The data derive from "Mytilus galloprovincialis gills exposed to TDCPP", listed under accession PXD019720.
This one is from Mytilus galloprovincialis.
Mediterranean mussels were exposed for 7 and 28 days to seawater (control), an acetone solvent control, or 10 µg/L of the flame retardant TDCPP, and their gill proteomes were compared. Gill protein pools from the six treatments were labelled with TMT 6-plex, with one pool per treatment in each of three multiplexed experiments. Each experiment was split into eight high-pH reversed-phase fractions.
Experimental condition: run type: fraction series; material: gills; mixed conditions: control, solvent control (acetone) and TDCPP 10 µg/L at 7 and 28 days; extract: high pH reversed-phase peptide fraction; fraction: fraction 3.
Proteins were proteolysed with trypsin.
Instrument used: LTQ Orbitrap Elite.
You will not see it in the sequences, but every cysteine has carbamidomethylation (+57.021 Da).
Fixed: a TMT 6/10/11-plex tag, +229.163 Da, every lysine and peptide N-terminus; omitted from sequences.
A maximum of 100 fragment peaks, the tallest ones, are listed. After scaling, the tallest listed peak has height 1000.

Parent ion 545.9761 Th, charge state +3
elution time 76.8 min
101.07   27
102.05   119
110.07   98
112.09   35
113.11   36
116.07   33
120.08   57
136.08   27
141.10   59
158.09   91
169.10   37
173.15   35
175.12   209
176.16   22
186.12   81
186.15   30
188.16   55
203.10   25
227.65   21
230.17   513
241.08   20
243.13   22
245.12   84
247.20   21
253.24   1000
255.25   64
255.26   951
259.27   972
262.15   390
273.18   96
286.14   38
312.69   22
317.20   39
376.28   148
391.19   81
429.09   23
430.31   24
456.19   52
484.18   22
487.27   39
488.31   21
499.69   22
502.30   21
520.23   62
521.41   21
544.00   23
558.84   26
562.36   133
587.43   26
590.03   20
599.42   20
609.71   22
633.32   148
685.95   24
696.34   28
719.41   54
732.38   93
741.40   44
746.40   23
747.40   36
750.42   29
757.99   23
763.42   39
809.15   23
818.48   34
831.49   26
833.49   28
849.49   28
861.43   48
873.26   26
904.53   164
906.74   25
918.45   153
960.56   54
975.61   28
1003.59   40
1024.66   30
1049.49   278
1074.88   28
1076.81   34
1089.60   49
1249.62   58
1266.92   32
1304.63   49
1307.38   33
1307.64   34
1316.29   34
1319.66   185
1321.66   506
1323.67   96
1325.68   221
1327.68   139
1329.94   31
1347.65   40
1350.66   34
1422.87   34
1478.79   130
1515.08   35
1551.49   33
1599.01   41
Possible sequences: {"KMGEVIEESR": "high"}
Modified residues: only the fixed ones; Calculated monoisotopic mass: 1634.9067 Da; Precursor error: -0.2 ppm; Explained intensity: 28%; Backbone bonds with an ion: 9 of 9; Taxon: Mytilus galloprovincialis; Observed mass: 1634.906 Da
Assigned peaks: 102.05 is imm(E), 112.09 is imm(R-NH3), 158.09 is y1-NH3, 175.12 is y1, 230.17 is tag ion, 245.12 is y2-NH3, 262.15 is y2, 286.14 is GEV internal, 391.19 is y3, 502.30 is b5++, 520.23 is y4, 558.84 is b6++, 587.43 is b1, 633.32 is y5, 732.38 is y6, 861.43 is y7, 904.53 is b4, 918.45 is y8, 975.61 is a5, 1003.59 is b5, 1049.49 is y9